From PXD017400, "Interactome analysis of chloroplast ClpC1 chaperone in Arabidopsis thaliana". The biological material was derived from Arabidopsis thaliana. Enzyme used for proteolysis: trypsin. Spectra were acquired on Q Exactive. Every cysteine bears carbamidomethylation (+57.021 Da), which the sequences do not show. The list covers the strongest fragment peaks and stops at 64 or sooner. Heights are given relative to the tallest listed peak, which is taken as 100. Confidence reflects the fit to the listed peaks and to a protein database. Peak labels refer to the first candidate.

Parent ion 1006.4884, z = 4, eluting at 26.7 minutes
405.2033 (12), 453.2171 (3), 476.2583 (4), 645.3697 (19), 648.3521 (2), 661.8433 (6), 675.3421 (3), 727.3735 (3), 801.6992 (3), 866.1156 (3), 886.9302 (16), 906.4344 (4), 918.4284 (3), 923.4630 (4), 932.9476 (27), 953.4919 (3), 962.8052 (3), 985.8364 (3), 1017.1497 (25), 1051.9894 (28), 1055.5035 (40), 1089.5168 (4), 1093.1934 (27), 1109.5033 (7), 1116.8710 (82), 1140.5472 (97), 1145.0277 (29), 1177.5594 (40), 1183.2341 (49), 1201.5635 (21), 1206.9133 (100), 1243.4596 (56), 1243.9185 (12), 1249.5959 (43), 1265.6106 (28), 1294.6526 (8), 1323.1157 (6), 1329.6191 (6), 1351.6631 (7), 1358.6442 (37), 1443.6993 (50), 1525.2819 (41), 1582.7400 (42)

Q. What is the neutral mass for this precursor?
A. In daltons, 4021.924, from (m/z − 1.00728) × 4.

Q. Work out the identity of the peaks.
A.
- 645.3697: y6
- 923.4630: y8 +YD
- 661.8433: y11(2+) +KRD
- 886.9302: y15(2+)
- 1051.9894: y18(2+) +SQD
- 1109.5033: y19(2+) +D
- 1145.0277: y20(2+) +A
- 1201.5635: y21(2+) +I
- 1265.6106: y22(2+) +K
- 1323.1157: y23(2+) +D
- 1358.6442: y24(2+) +A
- 1443.6993: y26(2+) +GI
- 962.8052: y26(3+)
- 1017.1497: y27(3+) +Y
- 1582.7400: y28(2+) +D
- 1055.5035: y28(3+)
- 1093.1934: y29(3+) +I
- 1116.8710: y30(3+) +A
- 1140.5472: y31(3+) +A
- 1183.2341: y32(3+) +Q
- 1206.9133: y33(3+) +A
- 1249.5959: y34(3+) +Q
- 675.3421: b6
- 906.4344: y8-NH3
- 1177.5594: b11-NH3

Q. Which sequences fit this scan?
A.
* YLQAQAAIDYGIADKIADSQDSSFEKRDYDGTLAQR, 99%

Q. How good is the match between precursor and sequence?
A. -1.2 ppm, based on a calculated m/z of 1006.4896.

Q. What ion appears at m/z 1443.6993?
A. That's y26(2+) at m/z 1443.6993, in other words the last 26 residues (GIADKIADSQDSSFEKRDYDGTLAQR), charge 2+.